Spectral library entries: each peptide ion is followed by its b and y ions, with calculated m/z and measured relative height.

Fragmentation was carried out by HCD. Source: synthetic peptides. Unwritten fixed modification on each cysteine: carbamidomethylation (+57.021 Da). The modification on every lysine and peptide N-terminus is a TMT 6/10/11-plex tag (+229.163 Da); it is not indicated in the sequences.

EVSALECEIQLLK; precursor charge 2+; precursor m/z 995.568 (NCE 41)
Mz 359.213 i 999 annotation b1
Mz 376.276 i 679 annotation y1
Mz 458.281 i 460 annotation b2
Mz 489.360 i 380 annotation y2
Mz 545.313 i 619 annotation b3
Mz 602.444 i 270 annotation y3
Mz 616.350 i 729 annotation b4
Mz 729.434 i 450 annotation b5
Mz 730.502 i 170 annotation y4
Mz 843.586 i 100 annotation y5
Mz 858.477 i 420 annotation b6
Mz 972.629 i 30 annotation y6
Mz 1018.508 i 180 annotation b7
Mz 1132.660 i 50 annotation y7
Mz 1147.550 i 370 annotation b8
Mz 1260.634 i 120 annotation b9
Mz 1374.786 i 20 annotation y9
Mz 1388.693 i 80 annotation b10
Mz 1445.823 i 10 annotation y10
Mz 1501.777 i 20 annotation b11
Mz 1532.856 i 20 annotation y11

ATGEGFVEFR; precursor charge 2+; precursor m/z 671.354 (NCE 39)
Mz 175.119 i 579 annotation y1
Mz 301.207 i 320 annotation b1
Mz 322.187 i 999 annotation y2
Mz 402.255 i 100 annotation b2
Mz 451.230 i 50 annotation y3
Mz 459.276 i 60 annotation b3
Mz 550.298 i 30 annotation y4
Mz 588.319 i 160 annotation b4
Mz 645.341 i 360 annotation b5
Mz 754.388 i 120 annotation y6
Mz 792.409 i 330 annotation b6
Mz 891.477 i 130 annotation b7
Mz 940.452 i 40 annotation y8
Mz 1020.520 i 80 annotation b8
Mz 1041.500 i 40 annotation y9
Mz 1167.588 i 60 annotation b9

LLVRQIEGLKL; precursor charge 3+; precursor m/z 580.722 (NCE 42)
Mz 132.102 i 40 annotation y1
Mz 343.254 i 659 annotation b1
Mz 356.258 i 649 annotation b4++
Mz 420.287 i 190 annotation b5++
Mz 456.338 i 999 annotation b2
Mz 476.829 i 70 annotation b6++
Mz 489.360 i 669 annotation y2
Mz 541.350 i 290 annotation b7++
Mz 555.407 i 719 annotation b3
Mz 569.861 i 210 annotation b8++
Mz 593.379 i 110 annotation y8++
Mz 602.444 i 170 annotation y3
Mz 626.403 i 160 annotation b9++
Mz 642.914 i 120 annotation y9++
Mz 659.465 i 839 annotation y4
Mz 699.456 i 300 annotation y10++
Mz 711.508 i 160 annotation b4
Mz 788.508 i 609 annotation y5
Mz 839.566 i 20 annotation b5
Mz 901.592 i 180 annotation y6
Mz 952.651 i 20 annotation b6
Mz 1029.651 i 120 annotation y7
Mz 1081.693 i 70 annotation b7
Mz 1138.715 i 50 annotation b8
Mz 1251.799 i 80 annotation b9

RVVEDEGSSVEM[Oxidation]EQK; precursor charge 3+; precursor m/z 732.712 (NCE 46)
Mz 193.639 i 100 annotation b1++
Mz 243.174 i 30 annotation b2++
Mz 292.708 i 50 annotation b3++
Mz 357.229 i 170 annotation b4++
Mz 376.276 i 629 annotation y1
Mz 386.271 i 180 annotation b1
Mz 414.742 i 999 annotation b5++
Mz 479.264 i 210 annotation b6++
Mz 485.340 i 50 annotation b2
Mz 504.334 i 410 annotation y2
Mz 507.775 i 250 annotation b7++
Mz 551.291 i 220 annotation b8++
Mz 584.408 i 40 annotation b3
Mz 594.807 i 150 annotation b9++
Mz 633.377 i 280 annotation y3
Mz 644.341 i 40 annotation b10++
Mz 708.862 i 30 annotation b11++
Mz 713.451 i 120 annotation b4
Mz 780.412 i 20 annotation y4
Mz 828.478 i 440 annotation b5
Mz 909.455 i 10 annotation y5
Mz 957.520 i 80 annotation b6
Mz 1014.542 i 110 annotation b7
Mz 1101.574 i 70 annotation b8
Mz 1188.606 i 90 annotation b9
Mz 1416.717 i 10 annotation b11

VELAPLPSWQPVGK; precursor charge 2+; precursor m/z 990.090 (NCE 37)
Mz 329.239 i 300 annotation b1
Mz 376.276 i 150 annotation y1
Mz 433.297 i 410 annotation y2
Mz 458.281 i 869 annotation b2
Mz 532.366 i 50 annotation y3
Mz 564.324 i 20 annotation y8++
Mz 571.365 i 699 annotation b3
Mz 629.418 i 999 annotation y4
Mz 642.402 i 759 annotation b4
Mz 739.455 i 140 annotation b5
Mz 757.477 i 70 annotation y5
Mz 852.539 i 200 annotation b6
Mz 943.556 i 40 annotation y6
Mz 1030.588 i 20 annotation y7
Mz 1036.624 i 30 annotation b8
Mz 1127.641 i 140 annotation y8
Mz 1222.703 i 10 annotation b9
Mz 1240.725 i 20 annotation y9
Mz 1337.778 i 50 annotation y10
Mz 1350.762 i 20 annotation b10
Mz 1408.815 i 10 annotation y11

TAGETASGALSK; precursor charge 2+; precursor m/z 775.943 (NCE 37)
Mz 331.218 i 519 annotation b1
Mz 376.276 i 999 annotation y1
Mz 402.255 i 330 annotation b2
Mz 459.276 i 210 annotation b3
Mz 463.308 i 509 annotation y2
Mz 576.392 i 350 annotation y3
Mz 588.319 i 480 annotation b4
Mz 689.367 i 270 annotation b5
Mz 704.450 i 280 annotation y5
Mz 760.404 i 200 annotation b6
Mz 791.482 i 270 annotation y6
Mz 847.436 i 240 annotation b7
Mz 862.520 i 150 annotation y7
Mz 904.457 i 230 annotation b8
Mz 963.567 i 310 annotation y8
Mz 975.494 i 360 annotation b9
Mz 1149.631 i 160 annotation y10
Mz 1220.668 i 160 annotation y11

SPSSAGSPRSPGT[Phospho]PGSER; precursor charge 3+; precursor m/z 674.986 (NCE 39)
Mz 175.119 i 340 annotation y1
Mz 304.162 i 50 annotation y2
Mz 317.202 i 350 annotation b1
Mz 391.194 i 30 annotation y3
Mz 528.785 i 160 annotation b9++
Mz 545.268 i 999 annotation y5
Mz 572.301 i 120 annotation b10++
Mz 588.319 i 80 annotation b4
Mz 649.339 i 80 annotation b12++
Mz 659.356 i 60 annotation b5
Mz 716.378 i 80 annotation b6
Mz 803.410 i 190 annotation b7

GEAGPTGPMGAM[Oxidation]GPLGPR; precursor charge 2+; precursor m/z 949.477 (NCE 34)
Mz 175.119 i 90 annotation y1
Mz 272.172 i 90 annotation y2
Mz 287.192 i 230 annotation b1
Mz 329.193 i 180 annotation y3
Mz 416.234 i 999 annotation b2
Mz 487.271 i 739 annotation b3
Mz 539.330 i 140 annotation y5
Mz 544.293 i 819 annotation b4
Mz 578.784 i 30 annotation y12++
Mz 596.352 i 250 annotation y6
Mz 641.346 i 60 annotation b5
Mz 677.834 i 30 annotation y14++
Mz 706.345 i 40 annotation y15++
Mz 742.393 i 330 annotation b6
Mz 743.387 i 80 annotation y7
Mz 799.415 i 410 annotation b7
Mz 871.445 i 70 annotation y9
Mz 896.468 i 190 annotation b8
Mz 1027.508 i 180 annotation b9
Mz 1084.529 i 130 annotation b10
Mz 1099.539 i 100 annotation y11
Mz 1155.567 i 230 annotation b11
Mz 1156.560 i 180 annotation y12
Mz 1302.602 i 60 annotation b12
Mz 1354.661 i 100 annotation y14
Mz 1359.623 i 50 annotation b13
Mz 1411.682 i 110 annotation y15
Mz 1482.719 i 60 annotation y16

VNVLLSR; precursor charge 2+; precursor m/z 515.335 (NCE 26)
Mz 175.119 i 999 annotation y1
Mz 262.151 i 80 annotation y2
Mz 329.239 i 569 annotation b1
Mz 375.235 i 70 annotation y3
Mz 443.282 i 160 annotation b2
Mz 488.319 i 130 annotation y4
Mz 542.350 i 519 annotation b3
Mz 655.434 i 979 annotation b4
Mz 701.430 i 859 annotation y6
Mz 768.518 i 929 annotation b5
Mz 855.550 i 829 annotation b6